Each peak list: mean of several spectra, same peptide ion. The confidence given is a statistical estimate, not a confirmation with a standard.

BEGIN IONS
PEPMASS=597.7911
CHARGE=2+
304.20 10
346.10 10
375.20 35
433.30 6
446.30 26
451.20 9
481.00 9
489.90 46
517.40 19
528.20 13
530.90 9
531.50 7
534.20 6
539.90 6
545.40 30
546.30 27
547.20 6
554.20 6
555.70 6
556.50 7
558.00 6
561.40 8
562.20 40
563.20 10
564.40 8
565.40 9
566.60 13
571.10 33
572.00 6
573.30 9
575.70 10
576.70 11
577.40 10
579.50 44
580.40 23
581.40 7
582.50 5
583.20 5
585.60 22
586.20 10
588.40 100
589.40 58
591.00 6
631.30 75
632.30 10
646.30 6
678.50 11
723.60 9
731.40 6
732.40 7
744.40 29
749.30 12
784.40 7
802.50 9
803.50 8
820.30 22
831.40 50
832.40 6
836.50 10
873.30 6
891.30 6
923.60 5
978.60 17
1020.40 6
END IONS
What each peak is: 304.20 y2, 346.10 b3-H2O, 375.20 y3, 433.30 b4-H2O, 446.30 y4, 451.20 b4, 489.90 y9++, 517.40 y5, 588.40 precursor-H2O++, 631.30 y6, 632.30 y6 isotope, 678.50 b6, 731.40 b7-H2O, 732.40 b7-NH3, 744.40 y7, 749.30 b7, 802.50 b8-H2O, 820.30 b8, 831.40 y8, 832.40 y8 isotope, 873.30 b9-H2O, 891.30 b9, 978.60 y9, 1020.40 b10
Ranked matches:
#1 DTFSINAAAER	high
Modified residues: none; Bonds covered: 9 of 10; Order not shown by the fragments: D1-T2

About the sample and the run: The sample comes from Schizosaccharomyces pombe. Dissociation method: CID. Fragment tolerance: 0.5 m/z.